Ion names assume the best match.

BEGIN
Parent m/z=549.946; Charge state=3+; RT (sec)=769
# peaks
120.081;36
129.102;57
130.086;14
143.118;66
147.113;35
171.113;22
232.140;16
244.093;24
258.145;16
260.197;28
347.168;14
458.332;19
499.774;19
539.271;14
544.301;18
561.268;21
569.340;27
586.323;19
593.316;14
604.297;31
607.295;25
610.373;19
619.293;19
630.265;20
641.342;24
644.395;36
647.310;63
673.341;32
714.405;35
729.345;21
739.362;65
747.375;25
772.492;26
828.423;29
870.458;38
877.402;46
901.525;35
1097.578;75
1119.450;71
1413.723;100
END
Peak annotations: y1 = 147.11, y2 = 260.20, y4 = 458.33, y6 = 644.40, y7 = 772.49, y8 = 901.53, y10^2+ = 544.30, y13^2+ = 739.36, b2 = 171.11, y1-18 = 129.10, y1-17 = 130.09, y9-18^2+ = 499.77, y12-17^2+ = 673.34, y13-64 = 1413.72, a2 = 143.12, a3 = 258.15
Best candidate: AVDQM(ox)ADEKGEVVIK
Match probability: 0.99
Modified residues: oxidation on M5 | Molecular formula: C69H118N18O26S | Share of listed intensity explained: 45% | Cleavages seen: 8 of 14 | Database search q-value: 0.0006 | Protein match: Succinate--CoA ligase [ADP-forming] subunit beta, mitochondrial (CHLRE_17g703700v5, A8IQ05) | Order not fixed by the main ion series: A1-V2, D3-M5, A6-D7, G10-E11

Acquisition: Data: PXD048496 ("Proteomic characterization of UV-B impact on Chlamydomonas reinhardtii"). The sample under study is from Chlamydomonas reinhardtii. The sample: material: cells, membrane-enriched pellet; treatment: control (UV-B blocked); time: 16 h; medium: High Salt Medium. The proteins were cleaved with trypsin. Measurements were performed with Q Exactive HF as the instrument.